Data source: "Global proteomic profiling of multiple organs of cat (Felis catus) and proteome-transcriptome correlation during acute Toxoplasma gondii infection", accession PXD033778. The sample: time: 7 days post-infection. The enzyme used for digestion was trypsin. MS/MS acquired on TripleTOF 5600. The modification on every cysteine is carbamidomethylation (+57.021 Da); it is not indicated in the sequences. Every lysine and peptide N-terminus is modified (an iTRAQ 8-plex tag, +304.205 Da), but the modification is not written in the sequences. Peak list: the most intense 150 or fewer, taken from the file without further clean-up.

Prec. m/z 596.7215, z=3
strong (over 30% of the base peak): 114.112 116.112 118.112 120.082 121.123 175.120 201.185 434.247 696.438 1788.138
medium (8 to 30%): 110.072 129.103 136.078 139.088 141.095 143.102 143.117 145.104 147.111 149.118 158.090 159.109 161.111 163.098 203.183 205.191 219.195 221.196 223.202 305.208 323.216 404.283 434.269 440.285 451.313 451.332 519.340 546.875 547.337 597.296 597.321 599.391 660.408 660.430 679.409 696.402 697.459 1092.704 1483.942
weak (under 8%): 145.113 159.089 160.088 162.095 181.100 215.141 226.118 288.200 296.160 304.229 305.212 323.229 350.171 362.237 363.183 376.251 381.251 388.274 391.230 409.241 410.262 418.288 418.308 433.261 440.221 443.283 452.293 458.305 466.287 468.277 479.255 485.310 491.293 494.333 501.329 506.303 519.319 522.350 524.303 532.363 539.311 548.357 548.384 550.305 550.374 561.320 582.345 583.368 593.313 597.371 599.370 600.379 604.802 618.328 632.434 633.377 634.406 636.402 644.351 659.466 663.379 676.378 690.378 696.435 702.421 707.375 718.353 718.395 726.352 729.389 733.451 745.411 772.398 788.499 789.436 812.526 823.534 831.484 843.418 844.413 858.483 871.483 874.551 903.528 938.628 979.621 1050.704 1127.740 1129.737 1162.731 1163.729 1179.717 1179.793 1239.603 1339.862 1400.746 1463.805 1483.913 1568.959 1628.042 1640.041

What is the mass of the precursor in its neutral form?
The value is 1787.143 Da, the product of (m/z − 1.00728) and 3.

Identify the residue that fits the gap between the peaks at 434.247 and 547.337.
Observed difference: 113.090. Matching residue: leucine or isoleucine (L/I). Residue mass: 113.084.

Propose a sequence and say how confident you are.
{"ELIKPPTILR": 0.99}

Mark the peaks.
reporter ion: 114.112
reporter ion: 116.112
reporter ion: 118.112
reporter ion: 121.123
y1-NH3+: 158.090
y1+: 175.120
y2+: 288.200
PPT internal: 296.160
cleaved tag: 305.212
PPTI internal: 409.241
b1+: 434.247
y4-NH3+: 485.310
a2+: 519.340
b4++: 546.875
b2+: 547.337
y5+: 599.391
a3+: 632.434
b3+: 660.430
y6-NH3+: 679.409
y6+: 696.438
b4+: 1092.704
b8-NH3+: 1483.942

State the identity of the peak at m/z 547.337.
The ion b2+ gives the peak at m/z 547.337; it corresponds to the first 2 residues (EL), charge 1+.

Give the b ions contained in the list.
b1, b2, b3 and b4.